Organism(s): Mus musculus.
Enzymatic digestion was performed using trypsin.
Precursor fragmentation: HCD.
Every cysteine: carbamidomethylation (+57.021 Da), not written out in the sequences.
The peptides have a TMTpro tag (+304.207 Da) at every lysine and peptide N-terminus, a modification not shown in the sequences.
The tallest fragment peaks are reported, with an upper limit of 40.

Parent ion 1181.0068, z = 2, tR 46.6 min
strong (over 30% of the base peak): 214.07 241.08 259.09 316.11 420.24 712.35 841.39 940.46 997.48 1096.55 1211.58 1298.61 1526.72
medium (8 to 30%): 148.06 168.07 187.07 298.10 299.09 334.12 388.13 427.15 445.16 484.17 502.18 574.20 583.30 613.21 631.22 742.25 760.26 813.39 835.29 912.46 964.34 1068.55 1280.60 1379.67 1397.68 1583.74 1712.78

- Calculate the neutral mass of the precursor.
  Using (m/z − 1.00728) × 2, the mass is 2359.999 Da.

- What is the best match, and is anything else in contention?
  DYEEVGVDSVEGEGEEEGE
Est. probability: 99%

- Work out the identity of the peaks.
  148.06: y1; 187.07: y2-18; 241.08: int. EE-18; 259.09: int. EE; 316.11: y3-18; 334.12: y3; 388.13: int. EEE; 420.24: b1; 445.16: y4-18; 574.20: y5-18; 583.30: b2; 631.22: y6-18; 712.35: b3; 760.26: y7-18; 813.39: a4; 835.29: y8; 841.39: b4; 912.46: a5; 940.46: b5; 964.34: y9; 997.48: b6; 1068.55: a7; 1096.55: b7; 1211.58: b8; 1280.60: b9-18; 1298.61: b9; 1379.67: b10-18; 1397.68: b10; 1526.72: b11; 1583.74: b12; 1712.78: b13

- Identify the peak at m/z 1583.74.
  m/z 1583.74 is b12: the first 12 residues (DYEEVGVDSVEG), charge 1+.

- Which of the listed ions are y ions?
  y1, y3, y8 and y9.

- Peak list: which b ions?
  b1, b2, b3, b4, b5, b6, b7, b8, b9, b10, b11, b12 and b13.